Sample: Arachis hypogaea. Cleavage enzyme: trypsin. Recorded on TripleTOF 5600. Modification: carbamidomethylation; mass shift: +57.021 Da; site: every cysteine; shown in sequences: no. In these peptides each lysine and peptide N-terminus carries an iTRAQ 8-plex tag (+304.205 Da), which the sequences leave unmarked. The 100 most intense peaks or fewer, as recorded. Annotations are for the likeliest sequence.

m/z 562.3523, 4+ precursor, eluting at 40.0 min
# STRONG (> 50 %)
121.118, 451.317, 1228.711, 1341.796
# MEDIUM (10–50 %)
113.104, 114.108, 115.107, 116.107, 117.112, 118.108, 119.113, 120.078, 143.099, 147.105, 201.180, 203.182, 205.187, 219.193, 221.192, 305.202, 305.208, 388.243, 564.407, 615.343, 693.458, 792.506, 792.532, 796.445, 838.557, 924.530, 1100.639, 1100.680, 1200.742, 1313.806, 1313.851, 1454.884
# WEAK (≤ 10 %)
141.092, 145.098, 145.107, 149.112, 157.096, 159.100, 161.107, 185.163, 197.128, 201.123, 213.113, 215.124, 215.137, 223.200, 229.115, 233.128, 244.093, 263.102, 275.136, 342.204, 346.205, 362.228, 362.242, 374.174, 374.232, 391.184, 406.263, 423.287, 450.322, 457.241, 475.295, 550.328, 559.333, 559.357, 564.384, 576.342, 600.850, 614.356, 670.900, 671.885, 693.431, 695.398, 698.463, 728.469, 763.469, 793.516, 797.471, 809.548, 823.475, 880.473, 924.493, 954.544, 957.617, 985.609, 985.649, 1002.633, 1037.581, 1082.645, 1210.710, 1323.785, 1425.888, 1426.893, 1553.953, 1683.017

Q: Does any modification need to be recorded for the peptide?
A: Nope.

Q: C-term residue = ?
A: Lysine, i.e. K.

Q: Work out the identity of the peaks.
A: 451.317: y1, 564.407: y2, 693.431: y3, 792.506: y4, 406.263: b1, 838.557: b2, 985.609: b3, 1100.639: b4, 1228.711: b5, 1341.796: b6, 1454.884: b7, 1553.953: b8, 1683.017: b9, 388.243: y4-NH3++, 1082.645: b4-H2O, 1210.710: b5-H2O, 1323.785: b6-H2O, 957.617: a3, 1313.806: a6, 244.093: int(DQ), 263.102: int(FD), 342.204: int(LVE), 695.398: int(KFD), 113.104: reporter ion, 114.108: reporter ion, 115.107: reporter ion, 116.107: reporter ion, 117.112: reporter ion, 118.108: reporter ion, 119.113: reporter ion, 121.118: reporter ion, 793.516: y4 13C

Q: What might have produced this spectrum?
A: TKFDQLLVELK, 0.99

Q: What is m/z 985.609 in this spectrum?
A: The peak at m/z 985.609 comes from b3, that is, the first 3 residues (TKF), charge 1+.

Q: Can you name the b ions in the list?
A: b1, b2, b3, b4, b5, b6, b7, b8 and b9.